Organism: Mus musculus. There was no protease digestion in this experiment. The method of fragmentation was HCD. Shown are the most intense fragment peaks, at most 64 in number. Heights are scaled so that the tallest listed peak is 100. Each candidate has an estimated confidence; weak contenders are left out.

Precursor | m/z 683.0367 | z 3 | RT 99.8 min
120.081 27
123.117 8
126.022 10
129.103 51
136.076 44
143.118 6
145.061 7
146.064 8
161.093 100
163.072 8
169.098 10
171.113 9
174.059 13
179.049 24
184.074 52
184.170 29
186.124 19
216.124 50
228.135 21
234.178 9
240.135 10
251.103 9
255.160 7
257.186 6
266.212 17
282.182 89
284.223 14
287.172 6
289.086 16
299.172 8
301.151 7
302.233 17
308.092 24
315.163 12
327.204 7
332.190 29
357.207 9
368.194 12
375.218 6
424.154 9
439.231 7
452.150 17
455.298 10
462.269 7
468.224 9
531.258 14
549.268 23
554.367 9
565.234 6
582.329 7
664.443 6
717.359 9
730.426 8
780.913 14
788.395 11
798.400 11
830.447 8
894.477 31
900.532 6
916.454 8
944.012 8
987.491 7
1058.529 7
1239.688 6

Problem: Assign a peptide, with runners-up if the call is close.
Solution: GKDFTPAAQAAFQKVVAGVAA [99%]

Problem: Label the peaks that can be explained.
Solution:
y2	161.093
b18^2+	894.477
immonium F	120.081
b5	549.268
internal-VAG	228.135
b2	186.124
b5-H2O	531.258
b15^2+	780.913
internal-PAAQ	368.194
b8	788.395
b2-NH3	169.098
internal-QKVV	455.298
internal-PAA	240.135
b7	717.359
y4-H2O	299.172
b16^2+	830.447
b9	916.454
b19^2+	944.012
b11	1058.529
b10	987.491
b3	301.151
internal-VVAG	327.204
internal-PAAQA	439.231

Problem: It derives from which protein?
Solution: Beta-globin (Hbb-bs, A8DUK4), residues 120 to 140.

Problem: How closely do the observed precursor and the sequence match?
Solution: theoretical_mz=683.0372; error=-0.8 ppm.